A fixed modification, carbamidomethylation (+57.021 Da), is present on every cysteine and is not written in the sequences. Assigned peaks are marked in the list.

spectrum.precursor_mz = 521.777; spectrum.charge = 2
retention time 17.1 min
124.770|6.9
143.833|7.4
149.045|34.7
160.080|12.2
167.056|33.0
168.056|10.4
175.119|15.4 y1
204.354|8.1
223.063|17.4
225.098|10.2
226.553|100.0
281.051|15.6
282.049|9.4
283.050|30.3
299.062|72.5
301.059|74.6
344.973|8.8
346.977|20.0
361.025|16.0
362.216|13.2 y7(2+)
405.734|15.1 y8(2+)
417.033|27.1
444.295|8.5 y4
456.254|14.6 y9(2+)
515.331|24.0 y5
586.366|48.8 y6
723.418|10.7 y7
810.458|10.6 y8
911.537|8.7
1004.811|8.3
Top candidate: MTSHAAVVAR (high)
Modifications: none; Theoretical neutral mass: 1041.5389 Da; Matched intensity: 23%; Cleavages seen: 7 of 9; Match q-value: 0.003; Protein match: Pyruvate, phosphate dikinase (SAMN02745226_00613, A0A1M7S7Q3); Protein's organism: Fervidobacterium gondwanense

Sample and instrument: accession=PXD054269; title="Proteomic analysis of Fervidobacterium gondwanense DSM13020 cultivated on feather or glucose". Species: Fervidobacterium gondwanense DSM 13020. The study asks which enzymes thermophilic Fervidobacterium strains use to degrade feather keratin, comparing cells grown on chicken feather or glucose as sole carbon source. This dataset covers the non-keratinolytic strain F. gondwanense DSM 13020, used as a negative control, with both cellular proteome and exoproteome analysed by label-free shotgun proteomics. Experimental condition: strain: DSM 13020; genome: CP126501. The protein sample was treated with trypsin for digestion. Instrument: Orbitrap Exploris 480.